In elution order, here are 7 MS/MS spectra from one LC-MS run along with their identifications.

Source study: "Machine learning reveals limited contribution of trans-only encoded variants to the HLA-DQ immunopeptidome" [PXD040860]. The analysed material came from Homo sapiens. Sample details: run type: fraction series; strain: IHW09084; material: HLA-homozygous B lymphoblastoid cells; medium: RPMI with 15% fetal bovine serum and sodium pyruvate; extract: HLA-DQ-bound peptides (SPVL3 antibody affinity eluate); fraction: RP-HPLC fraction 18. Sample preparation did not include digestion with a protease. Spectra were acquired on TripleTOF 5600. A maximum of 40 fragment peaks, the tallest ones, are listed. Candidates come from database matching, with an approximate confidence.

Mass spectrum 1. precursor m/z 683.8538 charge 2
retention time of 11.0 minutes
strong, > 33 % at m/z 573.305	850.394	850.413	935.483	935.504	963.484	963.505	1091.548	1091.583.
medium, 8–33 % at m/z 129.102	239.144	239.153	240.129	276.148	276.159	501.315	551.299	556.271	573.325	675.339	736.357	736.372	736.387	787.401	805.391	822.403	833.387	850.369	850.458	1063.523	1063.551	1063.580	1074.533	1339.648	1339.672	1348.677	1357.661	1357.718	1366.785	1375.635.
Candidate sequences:
1. RTLSDYNIQKE (prob. 95%)
Elemental formula: C58H95N17O21
Intensity explained: 44%
Identified fragments:
276.159 y2 +KE
573.305 b5
736.357 b6 +Y
850.413 b7 +N
963.484 b8 +I
1091.548 b9 +Q
556.271 b5-NH3
833.387 b7-NH3
1074.533 b9-NH3
935.504 a8
1063.551 a9
675.339 parent-NH3(2+)

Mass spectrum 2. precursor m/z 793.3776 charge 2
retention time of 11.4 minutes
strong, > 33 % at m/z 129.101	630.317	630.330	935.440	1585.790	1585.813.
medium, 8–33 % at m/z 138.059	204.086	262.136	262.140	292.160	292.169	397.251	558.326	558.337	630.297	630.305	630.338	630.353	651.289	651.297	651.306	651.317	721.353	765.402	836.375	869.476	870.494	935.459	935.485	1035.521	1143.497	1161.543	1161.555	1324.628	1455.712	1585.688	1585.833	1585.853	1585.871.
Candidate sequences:
1. KSVQYDDVPEYKD (prob. 90%)
Elemental formula: C70H104N16O26
Intensity explained: 14%
Protein's organism: Homo sapiens
Identified fragments:
262.140 y2 +KD
651.297 y5 +PEY
1143.497 y9
721.353 b6
836.375 b7 +D
935.440 b8 +V
1161.543 b10 +PE
1324.628 b11 +Y

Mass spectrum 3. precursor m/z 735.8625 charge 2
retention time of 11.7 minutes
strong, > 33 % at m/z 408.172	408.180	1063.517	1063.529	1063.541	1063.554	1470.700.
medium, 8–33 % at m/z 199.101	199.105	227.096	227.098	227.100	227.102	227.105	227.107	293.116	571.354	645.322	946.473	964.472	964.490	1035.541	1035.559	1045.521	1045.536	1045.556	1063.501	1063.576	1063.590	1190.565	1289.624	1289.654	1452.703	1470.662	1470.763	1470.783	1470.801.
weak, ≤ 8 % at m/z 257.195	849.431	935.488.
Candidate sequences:
1. KKSVQYDDVPEY (prob. 99%)
Elemental formula: C66H99N15O23
Intensity explained: 34%
Protein's organism: Homo sapiens
Identified fragments:
408.180 y3 +PEY
257.195 b2 +KK
571.354 b5 +SVQ
849.431 b7 +YD
964.472 b8 +D
1063.541 b9 +V
1289.624 b11 +PE
645.322 b11(2+)
293.116 y2-H2O
946.473 b8-H2O
1045.536 b9-H2O
1035.541 a9
1470.700 parent

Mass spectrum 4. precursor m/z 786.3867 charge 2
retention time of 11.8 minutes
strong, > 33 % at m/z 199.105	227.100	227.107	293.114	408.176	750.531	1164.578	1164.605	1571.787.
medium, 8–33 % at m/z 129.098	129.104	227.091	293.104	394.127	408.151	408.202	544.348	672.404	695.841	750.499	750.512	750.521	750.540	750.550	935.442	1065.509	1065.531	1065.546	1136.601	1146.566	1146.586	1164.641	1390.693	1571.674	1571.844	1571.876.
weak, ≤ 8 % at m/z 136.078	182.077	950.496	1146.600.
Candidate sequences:
1. TKKSVQYDDVPEY (prob. 99%)
Elemental formula: C70H106N16O25
Intensity explained: 33%
Protein's organism: Homo sapiens
Identified fragments:
408.176 y3 +PEY
544.348 b5
672.404 b6 +Q
950.496 b8 +YD
1065.531 b9 +D
1164.578 b10 +V
1390.693 b12 +PE
695.841 b12(2+)
293.114 y2-H2O
1146.586 b10-H2O
1136.601 a10
394.127 int(YDD)
136.078 immonium Y

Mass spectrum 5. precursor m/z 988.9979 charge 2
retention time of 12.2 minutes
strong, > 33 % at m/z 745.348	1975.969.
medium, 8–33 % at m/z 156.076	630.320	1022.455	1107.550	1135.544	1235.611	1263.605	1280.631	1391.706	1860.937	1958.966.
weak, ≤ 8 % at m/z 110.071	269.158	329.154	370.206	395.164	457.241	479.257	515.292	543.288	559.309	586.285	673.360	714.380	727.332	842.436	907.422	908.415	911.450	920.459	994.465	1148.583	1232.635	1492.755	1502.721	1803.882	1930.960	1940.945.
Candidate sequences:
1. DGRTLSDYNIQKESTLH (prob. 99%)
Elemental formula: C83H133N25O31
Intensity explained: 58%
Identified fragments:
156.076 y1 +H
269.158 y2 +L
370.206 y3 +T
457.241 y4 +S
586.285 y5 +E
714.380 y6 +K
842.436 y7 +Q
1232.635 y10 +YNI
329.154 b3 +DGR
543.288 b5 +TL
630.320 b6 +S
745.348 b7 +D
908.415 b8 +Y
1022.455 b9 +N
1135.544 b10 +I
1263.605 b11 +Q
1391.706 b12 +K
911.450 b16(2+)
727.332 b7-H2O
1502.721 b13-H2O
1803.882 b16-H2O
515.292 a5
994.465 a9
1107.550 a10
1235.611 a11
110.071 immonium H

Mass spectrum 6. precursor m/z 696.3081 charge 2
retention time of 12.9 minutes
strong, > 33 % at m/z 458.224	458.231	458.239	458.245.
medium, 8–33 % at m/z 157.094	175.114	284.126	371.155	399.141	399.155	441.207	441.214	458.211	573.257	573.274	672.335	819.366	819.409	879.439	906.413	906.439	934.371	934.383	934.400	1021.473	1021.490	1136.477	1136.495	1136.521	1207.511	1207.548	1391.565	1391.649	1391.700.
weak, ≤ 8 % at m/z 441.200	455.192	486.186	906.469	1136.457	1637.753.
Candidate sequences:
1. SPADDSFVDPGER (prob. 99%)
Elemental formula: C58H86N16O24
Intensity explained: 32%
Protein's organism: Homo sapiens
Identified fragments:
458.239 y4
573.257 y5 +D
672.335 y6 +V
819.409 y7 +F
906.439 y8 +S
1021.473 y9 +D
1136.477 y10 +D
1207.511 y11 +A
371.155 b4
486.186 b5 +D
819.366 b8 +SFV
934.383 b9 +D
441.207 y4-NH3
284.126 int(PAD)
399.155 int(PADD)

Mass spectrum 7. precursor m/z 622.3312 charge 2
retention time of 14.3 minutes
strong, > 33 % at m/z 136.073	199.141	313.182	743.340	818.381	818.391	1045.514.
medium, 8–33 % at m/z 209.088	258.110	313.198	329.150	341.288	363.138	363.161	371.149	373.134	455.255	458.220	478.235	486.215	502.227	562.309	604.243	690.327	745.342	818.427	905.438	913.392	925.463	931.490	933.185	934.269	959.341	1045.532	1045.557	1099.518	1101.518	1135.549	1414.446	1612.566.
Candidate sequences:
1. VVNIGAEDLKEG (prob. 90%)
Elemental formula: C53H90N14O20
Intensity explained: 30%
Protein's organism: Homo sapiens
Identified fragments:
690.327 y6
818.391 y8 +GA
931.490 y9 +I
1045.514 y10 +N
199.141 b2 +VV
313.182 b3 +N
258.110 int(GAE)
373.134 int(GAED)